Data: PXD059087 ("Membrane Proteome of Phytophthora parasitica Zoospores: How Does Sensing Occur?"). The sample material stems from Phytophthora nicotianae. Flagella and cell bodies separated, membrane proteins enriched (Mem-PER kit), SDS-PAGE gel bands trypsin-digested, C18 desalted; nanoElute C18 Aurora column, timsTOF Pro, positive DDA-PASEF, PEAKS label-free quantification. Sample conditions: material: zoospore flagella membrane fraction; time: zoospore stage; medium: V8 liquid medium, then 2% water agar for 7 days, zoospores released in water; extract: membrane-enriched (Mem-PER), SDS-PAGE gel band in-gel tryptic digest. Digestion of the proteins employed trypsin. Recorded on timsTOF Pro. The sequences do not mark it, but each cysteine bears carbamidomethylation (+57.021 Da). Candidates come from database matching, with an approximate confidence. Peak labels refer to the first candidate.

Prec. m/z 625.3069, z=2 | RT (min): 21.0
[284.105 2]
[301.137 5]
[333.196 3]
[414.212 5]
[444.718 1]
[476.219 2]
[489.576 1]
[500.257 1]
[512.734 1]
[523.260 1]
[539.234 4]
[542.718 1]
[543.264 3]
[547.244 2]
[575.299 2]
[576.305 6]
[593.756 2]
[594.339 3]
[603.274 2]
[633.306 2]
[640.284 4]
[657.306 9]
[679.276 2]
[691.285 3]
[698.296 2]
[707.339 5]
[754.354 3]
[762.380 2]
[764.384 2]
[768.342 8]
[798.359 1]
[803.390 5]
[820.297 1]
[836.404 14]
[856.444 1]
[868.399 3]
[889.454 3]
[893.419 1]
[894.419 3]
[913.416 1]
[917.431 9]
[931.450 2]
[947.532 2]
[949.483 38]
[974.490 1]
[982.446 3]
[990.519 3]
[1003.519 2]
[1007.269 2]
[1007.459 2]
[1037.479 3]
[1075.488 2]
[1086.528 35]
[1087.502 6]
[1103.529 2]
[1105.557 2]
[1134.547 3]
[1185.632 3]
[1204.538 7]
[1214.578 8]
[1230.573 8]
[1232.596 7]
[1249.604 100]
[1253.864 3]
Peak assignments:
* 333.196 = y2 +WK
* 707.339 = y5 +NPY
* 836.404 = y6 +E
* 949.483 = y7 +L
* 1086.528 = y8 +H
* 301.137 = b2 +YH
* 414.212 = b3 +L
* 543.264 = b4 +E
* 657.306 = b5 +N
* 754.354 = b6 +P
* 917.431 = b7 +Y
* 575.299 = y4-H2O
* 931.450 = y7-H2O
* 640.284 = b5-NH3
* 1249.604 = p
Peptide call: YHLENPYWK
How sure: 0.99
Monoisotopic mass: 1248.5928 Da
Mass error: +5.2 ppm
Explained intensity: 63%
Observed mass: 1248.599 Da